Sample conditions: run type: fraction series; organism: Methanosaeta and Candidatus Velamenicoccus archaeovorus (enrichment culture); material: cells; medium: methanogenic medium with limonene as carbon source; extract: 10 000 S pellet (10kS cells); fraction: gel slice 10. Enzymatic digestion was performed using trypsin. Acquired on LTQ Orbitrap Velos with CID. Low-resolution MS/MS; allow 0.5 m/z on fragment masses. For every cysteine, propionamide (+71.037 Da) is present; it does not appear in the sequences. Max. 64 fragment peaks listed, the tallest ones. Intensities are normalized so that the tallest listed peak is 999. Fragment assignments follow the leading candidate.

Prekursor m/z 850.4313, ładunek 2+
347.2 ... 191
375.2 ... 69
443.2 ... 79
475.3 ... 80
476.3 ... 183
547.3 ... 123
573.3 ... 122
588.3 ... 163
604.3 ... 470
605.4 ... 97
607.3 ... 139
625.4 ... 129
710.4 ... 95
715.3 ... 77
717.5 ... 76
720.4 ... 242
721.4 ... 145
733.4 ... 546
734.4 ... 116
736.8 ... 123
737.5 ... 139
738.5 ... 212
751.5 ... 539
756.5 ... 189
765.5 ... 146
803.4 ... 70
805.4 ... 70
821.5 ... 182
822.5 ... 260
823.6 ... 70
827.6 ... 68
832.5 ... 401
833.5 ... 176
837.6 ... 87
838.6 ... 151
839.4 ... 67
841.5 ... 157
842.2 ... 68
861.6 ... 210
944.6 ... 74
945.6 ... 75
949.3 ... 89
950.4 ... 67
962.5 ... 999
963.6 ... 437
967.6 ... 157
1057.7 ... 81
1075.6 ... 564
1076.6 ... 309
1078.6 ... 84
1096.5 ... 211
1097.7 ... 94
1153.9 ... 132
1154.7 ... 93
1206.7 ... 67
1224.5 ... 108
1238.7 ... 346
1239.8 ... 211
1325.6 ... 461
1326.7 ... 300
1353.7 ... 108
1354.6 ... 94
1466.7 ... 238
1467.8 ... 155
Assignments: [(347.2, "y3 or a4"), (375.2, "b4"), (476.3, "y4"), (547.3, "y5"), (604.3, "y6"), (605.4, "y6 M+1"), (607.3, "b6-H2O"), (625.4, "b6"), (710.4, "a7"), (715.3, "y7-H2O"), (720.4, "b7-H2O"), (721.4, "b7-H2O M+1"), (733.4, "y7"), (734.4, "y7 M+1"), (736.8, "y13++"), (738.5, "b7"), (756.5, "y14-H2O++"), (765.5, "y14++"), (821.5, "b8-H2O"), (839.4, "b8"), (841.5, "precursor-H2O++"), (842.2, "precursor-NH3++"), (861.6, "y8"), (944.6, "y9-H2O"), (945.6, "y9-NH3"), (962.5, "y9"), (963.6, "y9 M+1"), (967.6, "b9"), (1057.7, "y10-H2O"), (1075.6, "y10"), (1076.6, "y10 M+1"), (1078.6, "b10-H2O"), (1096.5, "b10"), (1206.7, "b12-H2O"), (1224.5, "b12"), (1238.7, "y11"), (1239.8, "y11 M+1"), (1325.6, "y12"), (1326.7, "y12 M+1"), (1353.7, "b13"), (1354.6, "b13 M+1"), (1466.7, "b14"), (1467.8, "b14 M+1")]
Ranked matches:
  GIGFSYLTQEGAEISK	0.99
Formula: C76H118N18O26
Calculated monoisotopic mass: 1698.8465 Da
Precursor error: +0.9 ppm
Matched intensity: 75%
Precursor neutral mass: 1698.848 Da